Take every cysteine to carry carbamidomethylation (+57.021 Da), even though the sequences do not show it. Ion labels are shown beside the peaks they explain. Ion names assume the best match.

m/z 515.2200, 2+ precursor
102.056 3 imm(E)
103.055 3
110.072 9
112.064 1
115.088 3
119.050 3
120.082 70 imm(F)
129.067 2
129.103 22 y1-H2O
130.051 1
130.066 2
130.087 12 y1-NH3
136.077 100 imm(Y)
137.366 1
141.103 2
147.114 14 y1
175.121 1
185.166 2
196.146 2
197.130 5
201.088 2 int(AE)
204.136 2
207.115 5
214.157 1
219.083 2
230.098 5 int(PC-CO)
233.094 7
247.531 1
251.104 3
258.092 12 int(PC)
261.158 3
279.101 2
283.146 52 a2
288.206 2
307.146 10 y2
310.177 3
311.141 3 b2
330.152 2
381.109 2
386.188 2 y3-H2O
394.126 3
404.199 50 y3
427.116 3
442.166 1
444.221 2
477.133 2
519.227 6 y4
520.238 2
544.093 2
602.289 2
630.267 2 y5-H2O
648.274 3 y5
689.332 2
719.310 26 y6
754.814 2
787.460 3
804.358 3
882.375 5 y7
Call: FYAEDPCK
Confidence: very likely, 90%
Molecular formula: C46H64N10O15S; Calculated monoisotopic mass: 1028.4273 Da; Precursor mass error: -1.8 ppm; Matched intensity: 80%; Bonds covered: 7 of 7; Protein match: Band 4.1-like protein 4A (EPB41L4A, Q9HCS5); Position in protein: 98-105; Species: Homo sapiens; Precursor neutral mass: 1028.425 Da

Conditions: The sample comes from Homo sapiens. Sample conditions: material: cell line. Protease for the digest: trypsin. These are HCD spectra.